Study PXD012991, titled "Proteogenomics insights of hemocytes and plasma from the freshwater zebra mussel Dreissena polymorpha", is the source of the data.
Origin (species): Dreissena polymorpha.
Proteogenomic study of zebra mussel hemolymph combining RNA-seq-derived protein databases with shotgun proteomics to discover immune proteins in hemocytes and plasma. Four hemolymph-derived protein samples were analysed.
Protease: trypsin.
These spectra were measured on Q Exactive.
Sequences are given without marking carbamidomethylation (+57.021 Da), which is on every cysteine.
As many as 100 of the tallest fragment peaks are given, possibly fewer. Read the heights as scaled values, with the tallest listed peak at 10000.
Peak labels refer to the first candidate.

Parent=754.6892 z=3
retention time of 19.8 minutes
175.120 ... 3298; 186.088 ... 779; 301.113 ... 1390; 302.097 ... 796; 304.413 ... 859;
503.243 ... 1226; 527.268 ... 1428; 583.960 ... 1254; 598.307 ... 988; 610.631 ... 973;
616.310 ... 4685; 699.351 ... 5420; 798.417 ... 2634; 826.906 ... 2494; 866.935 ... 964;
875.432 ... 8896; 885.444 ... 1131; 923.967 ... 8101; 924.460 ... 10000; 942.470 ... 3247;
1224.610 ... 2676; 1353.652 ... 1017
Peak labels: [(924.460, "y10-H2O"), (875.432, "y19^2"), (923.967, "y20^2"), (699.351, "y7"), (175.120, "y1"), (942.470, "y10"), (1224.610, "y13"), (798.417, "y8"), (826.906, "y18^2"), (527.268, "y5"), (301.113, "b4"), (885.444, "y9"), (1353.652, "y14"), (598.307, "y6"), (866.935, "y19-NH3^2"), (302.097, "int ADD"), (186.088, "b3")]
Top candidate: GGADDPPGGGKEGPQGSVTASGAHR
Confidence: high
Also possible: none close
Formula: C91H144N32O36
Calculated mass: 2261.0421 Da
Error: +1.6 ppm
Backbone bonds with an ion: 14 of 24
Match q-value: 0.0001
Observed mass: 2261.046 Da
Order not shown by the fragments: G1-A3, G8-K11, G13-Q15, S21-H24